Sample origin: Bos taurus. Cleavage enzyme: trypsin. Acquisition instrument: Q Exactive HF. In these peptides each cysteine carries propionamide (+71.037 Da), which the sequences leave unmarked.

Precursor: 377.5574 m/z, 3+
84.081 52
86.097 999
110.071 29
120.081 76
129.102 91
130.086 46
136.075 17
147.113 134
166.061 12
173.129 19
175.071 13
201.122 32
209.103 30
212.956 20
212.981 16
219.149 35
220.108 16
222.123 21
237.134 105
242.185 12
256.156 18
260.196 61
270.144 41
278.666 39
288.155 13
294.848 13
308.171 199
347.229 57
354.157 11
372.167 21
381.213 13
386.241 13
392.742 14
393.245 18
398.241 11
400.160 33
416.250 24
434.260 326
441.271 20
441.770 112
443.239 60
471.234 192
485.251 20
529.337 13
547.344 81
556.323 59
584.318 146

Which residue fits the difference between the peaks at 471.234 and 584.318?
Observed 113.084, residue mass 113.084, matched to leucine or isoleucine (L/I).

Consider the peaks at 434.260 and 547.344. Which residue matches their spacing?
The observed gap, 113.084, agrees with the residue mass of leucine or isoleucine (L/I), 113.084.

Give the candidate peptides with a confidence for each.
VHAYIISSLK (99%)

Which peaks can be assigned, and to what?
- 84.08: Imm-K-NH3
- 86.10: Imm-L/I
- 110.07: Imm-H
- 129.10: y1-H2O
- 130.09: y1-NH3
- 136.08: Imm-Y
- 147.11: y1
- 173.13: IS-CO internal
- 175.07: SS internal
- 201.12: IS internal
- 209.10: HA internal
- 237.13: b2
- 242.19: y2-H2O
- 260.20: y2
- 270.14: ISS-H2O internal
- 288.16: ISS internal
- 308.17: b3
- 347.23: y3
- 372.17: HAY internal
- 416.25: y4-H2O
- 434.26: y4
- 443.24: a4
- 471.23: b4
- 485.25: HAYI internal
- 529.34: y5-H2O
- 547.34: y5
- 556.32: a5
- 584.32: b5

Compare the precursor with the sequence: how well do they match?
The theoretical value, m/z 377.5571, yields a relative error of +0.7 ppm.

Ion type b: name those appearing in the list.
b2, b3, b4 and b5.